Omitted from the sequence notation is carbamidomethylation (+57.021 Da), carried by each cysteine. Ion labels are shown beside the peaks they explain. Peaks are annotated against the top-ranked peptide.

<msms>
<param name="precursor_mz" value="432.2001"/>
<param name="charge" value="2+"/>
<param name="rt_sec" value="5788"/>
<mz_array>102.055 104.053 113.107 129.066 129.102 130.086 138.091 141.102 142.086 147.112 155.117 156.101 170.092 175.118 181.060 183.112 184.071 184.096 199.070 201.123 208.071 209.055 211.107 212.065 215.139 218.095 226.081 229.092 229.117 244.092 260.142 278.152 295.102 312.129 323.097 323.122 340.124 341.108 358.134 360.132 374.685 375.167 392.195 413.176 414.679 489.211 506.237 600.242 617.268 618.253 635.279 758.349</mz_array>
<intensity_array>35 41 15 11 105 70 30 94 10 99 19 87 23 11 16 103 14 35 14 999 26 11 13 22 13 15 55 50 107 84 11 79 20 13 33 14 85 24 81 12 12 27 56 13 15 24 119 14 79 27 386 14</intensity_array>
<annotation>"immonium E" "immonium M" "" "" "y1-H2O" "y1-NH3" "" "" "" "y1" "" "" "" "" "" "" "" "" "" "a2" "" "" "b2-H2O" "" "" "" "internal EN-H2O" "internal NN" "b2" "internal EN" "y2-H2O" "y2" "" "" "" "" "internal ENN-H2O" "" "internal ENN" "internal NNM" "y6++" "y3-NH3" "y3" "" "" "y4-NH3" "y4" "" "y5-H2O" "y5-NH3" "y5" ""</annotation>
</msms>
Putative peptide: DLENNMK (confidence 0.99)
Calculated monoisotopic mass: 862.3855 Da
Precursor error: +0.2 ppm
Cleavages seen: 6 of 6
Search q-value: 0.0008
Residues the ladder does not order: none

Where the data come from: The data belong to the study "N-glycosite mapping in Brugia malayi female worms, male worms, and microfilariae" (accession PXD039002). The specimen is from Brugia malayi. Recorded for this sample: material: whole worms; time: adult male; treatment: PNGase F deglycosylation in 18O water; extract: total tryptic peptides (no enrichment). The digesting enzyme was trypsin. MS instrument: Q Exactive.